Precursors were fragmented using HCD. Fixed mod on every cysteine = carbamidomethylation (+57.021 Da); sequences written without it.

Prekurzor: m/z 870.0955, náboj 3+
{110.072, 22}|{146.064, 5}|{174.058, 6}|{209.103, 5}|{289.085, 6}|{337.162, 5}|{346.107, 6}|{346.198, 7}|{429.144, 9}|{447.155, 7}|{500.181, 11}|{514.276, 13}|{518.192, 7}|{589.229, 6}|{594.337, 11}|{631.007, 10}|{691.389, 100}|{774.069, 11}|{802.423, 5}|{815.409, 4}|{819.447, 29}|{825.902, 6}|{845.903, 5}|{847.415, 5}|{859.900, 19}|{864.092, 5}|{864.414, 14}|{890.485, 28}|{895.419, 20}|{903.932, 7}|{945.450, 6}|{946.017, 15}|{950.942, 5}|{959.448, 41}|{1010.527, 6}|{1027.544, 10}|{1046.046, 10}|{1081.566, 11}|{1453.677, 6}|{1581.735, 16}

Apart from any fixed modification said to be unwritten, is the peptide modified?
Yes, namely acetylation on the N-terminus.

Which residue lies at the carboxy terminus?
Arginine (R)

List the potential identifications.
{"(ac)-MDGTAAEPRPGAGSLQHAQPPPQPR": "near certain, 99%"}

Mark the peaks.
| m/z | ion |
|---|---|
| 110.072 | Imm-H |
| 146.064 | a1 |
| 174.058 | b1 |
| 209.103 | int(HA) |
| 289.085 | b2 |
| 337.162 | int(QHA) |
| 346.107 | b3 |
| 346.198 | y6²⁺ |
| 429.144 | b4-H2O |
| 447.155 | b4 |
| 500.181 | b5-H2O |
| 514.276 | y9²⁺ |
| 518.192 | b5 |
| 589.229 | b6 |
| 594.337 | y5 |
| 691.389 | y6 |
| 774.069 | y23³⁺ |
| 802.423 | y7-NH3 |
| 819.447 | y7 |
| 859.900 | b17²⁺ |
| 864.092 | parent-H2O³⁺ |
| 864.414 | parent-NH3³⁺ |
| 890.485 | y8 |
| 895.419 | b18²⁺ |
| 950.942 | b19-NH3²⁺ |
| 959.448 | b19²⁺ |
| 1010.527 | y19²⁺ |
| 1027.544 | y9 |
| 1046.046 | y20²⁺ |
| 1081.566 | y21²⁺ |
| 1453.677 | b15 |
| 1581.735 | b16 |